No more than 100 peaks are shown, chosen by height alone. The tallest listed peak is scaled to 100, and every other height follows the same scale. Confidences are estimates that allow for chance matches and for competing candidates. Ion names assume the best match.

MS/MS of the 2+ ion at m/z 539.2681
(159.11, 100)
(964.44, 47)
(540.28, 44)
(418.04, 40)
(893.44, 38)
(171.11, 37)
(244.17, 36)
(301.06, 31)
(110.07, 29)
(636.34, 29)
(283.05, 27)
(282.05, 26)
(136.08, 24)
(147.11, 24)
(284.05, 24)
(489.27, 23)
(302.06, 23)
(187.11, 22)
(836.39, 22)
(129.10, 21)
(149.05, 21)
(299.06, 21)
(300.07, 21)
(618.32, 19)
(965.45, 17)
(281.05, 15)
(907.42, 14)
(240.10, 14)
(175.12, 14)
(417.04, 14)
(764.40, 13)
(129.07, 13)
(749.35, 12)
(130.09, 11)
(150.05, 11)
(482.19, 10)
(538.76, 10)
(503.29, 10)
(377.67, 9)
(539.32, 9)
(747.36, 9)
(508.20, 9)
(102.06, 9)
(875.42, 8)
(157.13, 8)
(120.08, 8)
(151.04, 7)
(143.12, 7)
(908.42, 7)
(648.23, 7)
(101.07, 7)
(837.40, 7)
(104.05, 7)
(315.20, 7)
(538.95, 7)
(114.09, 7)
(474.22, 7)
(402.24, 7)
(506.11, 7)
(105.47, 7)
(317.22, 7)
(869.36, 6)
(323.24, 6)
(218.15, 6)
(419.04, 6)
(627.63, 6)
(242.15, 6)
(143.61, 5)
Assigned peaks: y1 +K (147.11); y2 +A (218.15); y3 +V (317.22); y5 +GE (503.29); y6 +D (618.32); y7 +M (749.35); y8 +S (836.39); y9 +A (907.42); y10 +G (964.44); b2 +IG (171.11); b3 +A (242.15); y1-18 (129.10); y1-17 (130.09); y10-17(2+) (474.22); a2 (143.12); imm E (102.06); imm M (104.05); y9 M+1 (908.42)
Top candidate: IGASMDGEVAK
Posterior probability: 99%
Also possible: none in contention
Modifications: none
Mass error: +4.1 ppm
Matched intensity: 24%
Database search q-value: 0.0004
Source protein: Dihydrolipoyl dehydrogenase, mitochondrial (LPD1, P09624)
Position in protein: 239-249
Neutral mass: 1076.522 Da
Cleavage: one end was not made by the enzyme

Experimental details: The biological source of the sample is Saccharomyces cerevisiae. Sample details: material: mitochondria; genotype: fmp40 deletion; method: Orbitrap Exploris 480, DDA positive mode. Cleaved with trypsin. Acquired with HCD fragmentation.